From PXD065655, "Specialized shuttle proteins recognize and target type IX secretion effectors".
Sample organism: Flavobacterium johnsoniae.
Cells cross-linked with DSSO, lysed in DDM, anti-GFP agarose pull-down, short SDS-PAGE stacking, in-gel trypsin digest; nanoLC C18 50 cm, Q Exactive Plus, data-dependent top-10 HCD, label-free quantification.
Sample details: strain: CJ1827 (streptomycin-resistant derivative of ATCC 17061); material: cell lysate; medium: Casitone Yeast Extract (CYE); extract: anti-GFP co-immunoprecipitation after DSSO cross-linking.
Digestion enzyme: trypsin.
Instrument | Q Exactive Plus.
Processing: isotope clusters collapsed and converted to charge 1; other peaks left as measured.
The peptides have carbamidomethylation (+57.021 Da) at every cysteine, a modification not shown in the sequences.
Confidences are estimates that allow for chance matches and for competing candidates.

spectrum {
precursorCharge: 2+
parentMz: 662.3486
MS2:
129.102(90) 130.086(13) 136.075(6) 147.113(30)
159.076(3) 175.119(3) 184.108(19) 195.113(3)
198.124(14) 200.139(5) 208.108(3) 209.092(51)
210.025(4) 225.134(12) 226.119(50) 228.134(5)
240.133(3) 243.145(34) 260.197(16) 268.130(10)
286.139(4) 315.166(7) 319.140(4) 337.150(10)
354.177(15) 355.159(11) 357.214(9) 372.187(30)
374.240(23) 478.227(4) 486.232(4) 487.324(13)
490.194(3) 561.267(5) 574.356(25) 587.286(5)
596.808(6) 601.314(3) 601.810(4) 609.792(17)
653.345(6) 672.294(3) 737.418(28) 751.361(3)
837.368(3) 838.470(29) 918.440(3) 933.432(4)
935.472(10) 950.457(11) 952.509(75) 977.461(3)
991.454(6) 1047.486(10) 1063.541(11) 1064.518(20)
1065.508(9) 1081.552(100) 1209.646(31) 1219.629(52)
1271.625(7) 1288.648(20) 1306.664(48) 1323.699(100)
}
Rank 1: NKENTYSLNIK (99%)
Chemical formula: C57H94N16O20
Calculated monoisotopic mass: 1322.6830 Da
Matched intensity: 60%
Bonds covered: 10 of 10
Protein match: Carboxyl-terminal processing protease (SAMN05444388_101511, A0A1M5GQG6)
Order taken from the database: none
Fragment matches: 1081.552 (y9+); 129.102 (y1-H2O+); 952.509 (y8+); 226.119 (b2-NH3+); 243.145 (b2+); 1209.646 (y10+); 147.113 (y1+); 372.187 (b3+); 838.470 (y7+); 737.418 (y6+); 574.356 (y5+); 374.240 (y3+); 260.197 (y2+); 354.177 (b3-H2O+); 130.086 (y1-NH3+); 487.324 (y4+); 225.134 (b2-H2O+); 355.159 (b3-NH3+); 1063.541 (y9-H2O+); 950.457 (b8+); 357.214 (y3-NH3+); 315.166 (internal SLN); 653.345 (parent-H2O++); 136.075 (immonium Y); 596.808 (y10-NH3++); 228.134 (internal LN); 200.139 (internal LN-CO); 486.232 (b4+); 478.227 (internal YSLN); 933.432 (b8-NH3+); 837.368 (b7+)